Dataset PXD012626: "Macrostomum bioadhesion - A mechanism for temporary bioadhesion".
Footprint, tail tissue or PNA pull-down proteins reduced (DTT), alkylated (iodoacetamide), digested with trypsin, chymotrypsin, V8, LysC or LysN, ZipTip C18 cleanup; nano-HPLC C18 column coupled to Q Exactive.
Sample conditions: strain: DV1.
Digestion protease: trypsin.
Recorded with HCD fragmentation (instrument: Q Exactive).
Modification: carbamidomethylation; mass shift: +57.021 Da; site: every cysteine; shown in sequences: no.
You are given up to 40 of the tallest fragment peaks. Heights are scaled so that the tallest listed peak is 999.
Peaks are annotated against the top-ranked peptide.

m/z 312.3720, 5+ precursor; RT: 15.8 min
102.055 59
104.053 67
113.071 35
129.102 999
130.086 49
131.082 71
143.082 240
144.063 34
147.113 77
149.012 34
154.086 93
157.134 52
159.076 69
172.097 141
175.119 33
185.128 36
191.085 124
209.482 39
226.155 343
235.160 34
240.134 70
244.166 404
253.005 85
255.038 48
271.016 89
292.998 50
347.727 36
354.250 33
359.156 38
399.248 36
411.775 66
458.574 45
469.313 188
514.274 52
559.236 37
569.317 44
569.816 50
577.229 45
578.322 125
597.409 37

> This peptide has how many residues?
Its length is 14 residues.

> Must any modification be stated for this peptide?
None to report.

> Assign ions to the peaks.
147.11 y(1)+ +K; 244.17 y(2)+ +P; 469.31 y(4)+ +PK; 235.16 y(4)++; 597.41 y(5)+ +K; 399.25 y(7)++ +AE; 514.27 y(9)++ +DD; 578.32 y(10)++ +K; 458.57 y(12)+++ +SM; 185.13 b(2)+ +LA; 129.10 y(1)-H2O+; 130.09 y(1)-NH3+; 226.16 y(2)-H2O+; 354.25 y(3)-H2O+; 569.32 y(10)-H2O++; 157.13 a(2)+; 359.16 internal-KDD; 102.06 imm E; 104.05 imm M; 569.82 y(10)-H2O++ isotope

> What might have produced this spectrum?
LASMKDDAEKPKPK
P(correct): 99%